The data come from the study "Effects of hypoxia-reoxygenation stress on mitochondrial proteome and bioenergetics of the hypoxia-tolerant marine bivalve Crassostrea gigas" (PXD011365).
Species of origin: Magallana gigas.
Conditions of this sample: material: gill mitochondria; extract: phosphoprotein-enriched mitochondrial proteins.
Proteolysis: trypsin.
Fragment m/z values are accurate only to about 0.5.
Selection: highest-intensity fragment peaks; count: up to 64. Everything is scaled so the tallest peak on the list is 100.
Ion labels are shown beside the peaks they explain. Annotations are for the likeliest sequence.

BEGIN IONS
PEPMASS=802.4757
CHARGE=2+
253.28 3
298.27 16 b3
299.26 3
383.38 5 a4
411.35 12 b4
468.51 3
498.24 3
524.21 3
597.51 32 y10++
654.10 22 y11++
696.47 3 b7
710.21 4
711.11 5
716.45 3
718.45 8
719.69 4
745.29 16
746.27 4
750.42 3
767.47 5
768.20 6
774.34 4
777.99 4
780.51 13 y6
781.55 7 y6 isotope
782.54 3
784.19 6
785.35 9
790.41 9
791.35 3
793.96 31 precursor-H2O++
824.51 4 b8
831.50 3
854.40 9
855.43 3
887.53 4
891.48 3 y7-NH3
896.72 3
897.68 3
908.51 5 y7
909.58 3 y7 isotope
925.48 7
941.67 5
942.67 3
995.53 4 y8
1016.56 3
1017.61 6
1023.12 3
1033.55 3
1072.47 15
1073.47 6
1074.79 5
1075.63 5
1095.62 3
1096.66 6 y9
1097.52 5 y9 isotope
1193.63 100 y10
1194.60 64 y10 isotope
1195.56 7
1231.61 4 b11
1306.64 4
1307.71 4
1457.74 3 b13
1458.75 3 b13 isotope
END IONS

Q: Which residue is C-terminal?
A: Lysine (K)

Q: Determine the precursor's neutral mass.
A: The neutral mass is 1602.937 Da, from (m/z − 1.00728) × 2.

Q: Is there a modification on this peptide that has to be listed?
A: Negative.

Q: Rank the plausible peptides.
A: AILLPTSQPFYLLK
Conf.: very strong, 99%

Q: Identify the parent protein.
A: Apextrin C-terminal domain-containing protein (CGI_10008033, K1PJZ2), residues 148 to 161.

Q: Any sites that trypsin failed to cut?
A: None present.

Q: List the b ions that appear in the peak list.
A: b3, b4, b7, b8, b11 and b13.